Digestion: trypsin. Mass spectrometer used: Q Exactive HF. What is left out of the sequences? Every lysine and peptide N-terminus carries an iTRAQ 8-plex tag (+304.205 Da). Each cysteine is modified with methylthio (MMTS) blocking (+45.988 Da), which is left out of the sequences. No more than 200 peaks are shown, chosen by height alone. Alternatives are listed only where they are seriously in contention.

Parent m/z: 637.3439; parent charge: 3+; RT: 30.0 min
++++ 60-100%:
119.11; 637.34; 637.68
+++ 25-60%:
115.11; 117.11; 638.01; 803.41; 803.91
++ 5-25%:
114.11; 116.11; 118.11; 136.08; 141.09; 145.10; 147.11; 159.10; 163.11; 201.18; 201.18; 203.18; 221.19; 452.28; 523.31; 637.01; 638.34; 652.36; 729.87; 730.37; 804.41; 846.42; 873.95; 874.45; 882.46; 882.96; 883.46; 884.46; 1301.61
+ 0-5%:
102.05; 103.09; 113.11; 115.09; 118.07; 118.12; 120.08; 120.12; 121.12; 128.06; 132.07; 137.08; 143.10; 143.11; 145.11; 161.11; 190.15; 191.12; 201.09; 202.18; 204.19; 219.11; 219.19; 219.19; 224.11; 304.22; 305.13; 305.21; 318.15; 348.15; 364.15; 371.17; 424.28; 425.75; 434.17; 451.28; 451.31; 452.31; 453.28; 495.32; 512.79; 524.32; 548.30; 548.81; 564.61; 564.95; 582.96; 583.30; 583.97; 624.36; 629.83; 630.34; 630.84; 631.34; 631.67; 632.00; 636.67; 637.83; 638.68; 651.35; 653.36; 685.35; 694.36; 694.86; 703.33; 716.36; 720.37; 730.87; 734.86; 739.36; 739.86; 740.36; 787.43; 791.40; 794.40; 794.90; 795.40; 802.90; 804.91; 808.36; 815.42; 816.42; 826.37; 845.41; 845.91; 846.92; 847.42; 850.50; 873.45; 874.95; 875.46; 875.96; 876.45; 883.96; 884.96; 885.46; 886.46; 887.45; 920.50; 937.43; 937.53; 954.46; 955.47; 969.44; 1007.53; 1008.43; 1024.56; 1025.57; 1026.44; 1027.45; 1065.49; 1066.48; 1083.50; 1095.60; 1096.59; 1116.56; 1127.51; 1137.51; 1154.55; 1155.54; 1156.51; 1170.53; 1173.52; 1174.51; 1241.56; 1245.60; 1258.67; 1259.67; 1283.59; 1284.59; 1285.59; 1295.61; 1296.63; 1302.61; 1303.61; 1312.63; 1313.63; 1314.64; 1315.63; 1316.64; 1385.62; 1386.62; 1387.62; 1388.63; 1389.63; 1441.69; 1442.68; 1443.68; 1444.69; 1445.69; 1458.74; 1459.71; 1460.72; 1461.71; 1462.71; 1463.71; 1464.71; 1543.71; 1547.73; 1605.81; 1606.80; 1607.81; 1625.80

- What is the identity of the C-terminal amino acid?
  That is lysine (K).

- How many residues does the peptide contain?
  12 residues.

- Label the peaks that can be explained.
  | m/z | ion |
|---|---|
| 451.31 | y1 |
| 850.50 | y5 |
| 425.75 | y5²⁺ |
| 937.53 | y6 |
| 1024.56 | y7 |
| 512.79 | y7²⁺ |
| 1095.60 | y8 |
| 548.30 | y8²⁺ |
| 1258.67 | y9 |
| 629.83 | y9²⁺ |
| 694.36 | y10²⁺ |
| 1458.74 | y11 |
| 729.87 | y11²⁺ |
| 452.28 | b1 |
| 523.31 | b2 |
| 652.36 | b3 |
| 815.42 | b4 |
| 886.46 | b5 |
| 1459.71 | b11 |
| 920.50 | y6-NH3 |
| 1007.53 | y7-NH3 |
| 685.35 | y10-H2O²⁺ |
| 1441.69 | b11-H2O |
| 424.28 | a1 |
| 495.32 | a2 |
| 624.36 | a3 |
| 787.43 | a4 |
| 637.34 | p³⁺ |
| 364.15 | int AEY |
| 102.05 | immonium E |
| 136.08 | immonium Y |
| 113.11 | reporter |
| 114.11 | reporter |
| 115.11 | reporter |
| 116.11 | reporter |
| 117.11 | reporter |
| 118.11 | reporter |
| 118.12 | reporter |
| 119.11 | reporter |
| 120.12 | reporter |
| 121.12 | reporter |
| 137.08 | immonium Y iso1 |
| 452.31 | y1 iso1 |
| 453.28 | b1 iso1 |
| 524.32 | b2 iso1 |
| 548.81 | y8²⁺ iso1 |
| 630.34 | y9²⁺ iso1 |
| 630.84 | y9²⁺ iso2 |
| 637.68 | p³⁺ iso1 |
| 638.01 | p³⁺ iso2 |
| 638.34 | p³⁺ iso3 |
| 653.36 | b3 iso1 |
| 694.86 | y10²⁺ iso1 |
| 730.37 | y11²⁺ iso1 |
| 816.42 | b4 iso1 |
| 1025.57 | y7 iso1 |
| 1259.67 | y9 iso1 |
| 1460.72 | b11 iso1 |
| 1461.71 | b11 iso2 |
| 1462.71 | b11 iso3 |

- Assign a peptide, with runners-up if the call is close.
  FAEYASSGRGEK (firm, 99%)

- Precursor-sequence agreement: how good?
  -2.9 ppm, based on a calculated m/z of 637.3458.

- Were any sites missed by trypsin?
  missed=1; after R9.